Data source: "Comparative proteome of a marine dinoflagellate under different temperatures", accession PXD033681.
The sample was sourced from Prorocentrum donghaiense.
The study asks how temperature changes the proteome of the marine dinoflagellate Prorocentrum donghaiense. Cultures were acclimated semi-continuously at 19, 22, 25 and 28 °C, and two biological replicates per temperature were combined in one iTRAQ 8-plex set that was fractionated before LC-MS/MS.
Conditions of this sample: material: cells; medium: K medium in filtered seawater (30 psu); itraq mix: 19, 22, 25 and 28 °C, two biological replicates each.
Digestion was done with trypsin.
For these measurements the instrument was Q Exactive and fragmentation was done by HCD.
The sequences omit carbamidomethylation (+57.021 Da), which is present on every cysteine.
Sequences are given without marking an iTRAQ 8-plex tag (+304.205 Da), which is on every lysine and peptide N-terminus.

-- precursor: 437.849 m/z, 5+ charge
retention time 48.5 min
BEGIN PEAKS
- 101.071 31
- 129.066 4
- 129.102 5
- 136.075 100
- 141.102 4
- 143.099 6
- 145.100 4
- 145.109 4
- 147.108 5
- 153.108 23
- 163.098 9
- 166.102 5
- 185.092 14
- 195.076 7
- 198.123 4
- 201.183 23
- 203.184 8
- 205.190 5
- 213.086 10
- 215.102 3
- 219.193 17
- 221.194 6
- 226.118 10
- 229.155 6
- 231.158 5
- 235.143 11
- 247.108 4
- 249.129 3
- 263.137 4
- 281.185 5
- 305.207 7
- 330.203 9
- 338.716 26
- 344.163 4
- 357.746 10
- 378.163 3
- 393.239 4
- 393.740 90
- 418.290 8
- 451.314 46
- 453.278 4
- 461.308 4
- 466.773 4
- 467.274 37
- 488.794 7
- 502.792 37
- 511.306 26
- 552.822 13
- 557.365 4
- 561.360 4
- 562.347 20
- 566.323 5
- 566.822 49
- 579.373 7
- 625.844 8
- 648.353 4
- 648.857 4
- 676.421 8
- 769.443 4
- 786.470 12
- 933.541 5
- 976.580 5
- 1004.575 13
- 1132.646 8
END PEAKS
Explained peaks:
* 101.071 = Imm-Q
* 136.075 = Imm-Y
* 185.092 = int PD-CO
* 198.123 = int PQ-CO
* 213.086 = int PD
* 215.102 = int VD
* 226.118 = int PQ
* 231.158 = b1^2
* 235.143 = int YV-CO
* 263.137 = int YV
* 330.203 = y3-NH3^2
* 338.716 = y3^2
* 378.163 = int YVD
* 393.740 = b4^2
* 451.314 = y1
* 461.308 = b1
* 467.274 = b5^2
* 502.792 = b6^2
* 557.365 = b2-NH3
* 561.360 = y2-H2O
* 562.347 = y2-NH3
* 566.822 = b7^2
* 579.373 = y2
* 648.353 = b8^2
* 648.857 = b8^2 13C
* 676.421 = y3
* 769.443 = b4-NH3
* 786.470 = b4
* 933.541 = b5
* 976.580 = a6
* 1004.575 = b6
* 1132.646 = b7
Peptide call: RLPDFAQYVDPQK
ID confidence: 0.99
Molecular formula: C86[13C]14H157N25[15N]2O27; Calculated monoisotopic mass: 2184.2153 Da; Bonds covered: 9 of 12; Residues whose order the peaks leave open: L2-D4, V9-D10